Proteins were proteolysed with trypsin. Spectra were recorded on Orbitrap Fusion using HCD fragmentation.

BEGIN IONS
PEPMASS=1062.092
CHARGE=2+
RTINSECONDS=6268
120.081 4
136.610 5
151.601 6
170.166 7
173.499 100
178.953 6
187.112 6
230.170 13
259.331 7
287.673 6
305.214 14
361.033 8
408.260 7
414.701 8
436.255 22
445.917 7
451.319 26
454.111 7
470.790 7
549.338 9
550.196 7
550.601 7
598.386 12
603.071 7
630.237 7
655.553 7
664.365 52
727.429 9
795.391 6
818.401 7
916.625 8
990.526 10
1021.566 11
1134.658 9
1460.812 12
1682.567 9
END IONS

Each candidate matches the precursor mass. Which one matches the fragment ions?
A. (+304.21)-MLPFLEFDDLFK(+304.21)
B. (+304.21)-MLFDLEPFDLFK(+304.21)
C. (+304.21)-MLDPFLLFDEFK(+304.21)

Choice C, (+304.21)-MLDPFLLFDEFK(+304.21). Count of matched b and y ions: 4 for A, 4 for B and 8 for C.

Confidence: very high, 99%
Annotation:
b3: 664.365
y1: 451.319
b1: 436.255
intact tag: 305.214
y2: 598.386
b6: 1021.566
b7: 1134.658
y3: 727.429
b2: 549.338
a1: 408.260
imm. F: 120.081